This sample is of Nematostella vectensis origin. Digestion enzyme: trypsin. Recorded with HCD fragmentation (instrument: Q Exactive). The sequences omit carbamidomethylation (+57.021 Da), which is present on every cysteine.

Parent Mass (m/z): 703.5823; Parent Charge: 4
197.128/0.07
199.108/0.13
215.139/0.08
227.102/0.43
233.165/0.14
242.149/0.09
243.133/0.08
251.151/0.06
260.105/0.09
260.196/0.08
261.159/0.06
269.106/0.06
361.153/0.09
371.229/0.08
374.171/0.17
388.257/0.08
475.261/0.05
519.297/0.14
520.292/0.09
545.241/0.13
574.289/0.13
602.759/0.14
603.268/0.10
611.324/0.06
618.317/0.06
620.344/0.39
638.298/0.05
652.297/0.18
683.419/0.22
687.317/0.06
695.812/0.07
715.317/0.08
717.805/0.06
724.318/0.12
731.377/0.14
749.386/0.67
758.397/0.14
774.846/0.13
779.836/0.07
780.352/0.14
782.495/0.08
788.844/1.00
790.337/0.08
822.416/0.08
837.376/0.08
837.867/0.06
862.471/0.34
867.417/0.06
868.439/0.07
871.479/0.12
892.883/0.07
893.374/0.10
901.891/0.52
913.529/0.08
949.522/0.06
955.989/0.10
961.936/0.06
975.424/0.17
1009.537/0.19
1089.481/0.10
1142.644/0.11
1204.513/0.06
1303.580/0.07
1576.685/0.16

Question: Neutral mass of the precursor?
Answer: Applying (m/z − 1.00728) × 4 yields 2810.300 Da.

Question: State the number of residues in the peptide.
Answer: It has 25 residues.

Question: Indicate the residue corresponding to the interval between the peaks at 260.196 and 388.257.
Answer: Delta = 128.061; match: glutamine (Q) (residue mass 128.059).

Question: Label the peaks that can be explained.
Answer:
m/z 260.196: y2 +LK
m/z 388.257: y3 +Q
m/z 519.297: y4 +M
m/z 620.344: y5 +T
m/z 749.386: y6 +E
m/z 862.471: y7 +L
m/z 1009.537: y8 +F
m/z 618.317: y10++ +PE
m/z 242.149: b3 +AAV
m/z 1089.481: b10
m/z 545.241: b10++
m/z 1204.513: b11 +D
m/z 602.759: b11++
m/z 1303.580: b12 +V
m/z 652.297: b12++
m/z 695.812: b13++ +S
m/z 724.318: b14++ +G
m/z 1576.685: b15 +E
m/z 788.844: b15++
m/z 837.376: b16++ +P
m/z 901.891: b17++ +E
m/z 975.424: b18++ +F
m/z 371.229: y3-NH3
m/z 731.377: y6-H2O
m/z 715.317: b14-H2O++
m/z 779.836: b15-H2O++
m/z 892.883: b17-H2O++
m/z 893.374: b17-NH3++
m/z 199.108: int EP-CO
m/z 215.139: int LE-CO
m/z 227.102: int EP
m/z 233.165: int FL-CO
m/z 243.133: int LE
m/z 251.151: int HL
m/z 260.105: int MQ
m/z 261.159: int FL
m/z 361.153: int TMQ
m/z 374.171: int PEF

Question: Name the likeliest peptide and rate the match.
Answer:
* AAVENGCHHLDVSGEPEFLETMQLK	very high

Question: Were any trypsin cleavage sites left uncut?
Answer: No missed cleavages.

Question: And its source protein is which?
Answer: Saccharopine dehydrogenase NADP binding domain-containing protein (NEMVEDRAFT_v1g179729, A7RMC7), residues 105 to 129; the same sequence is also encoded elsewhere (other genes: 1).

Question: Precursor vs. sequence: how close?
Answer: That is an error of -0.1 ppm, since the calculated m/z is 703.5824.

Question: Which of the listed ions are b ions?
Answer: b3, b10, b11, b12, b13, b14, b15, b16, b17 and b18.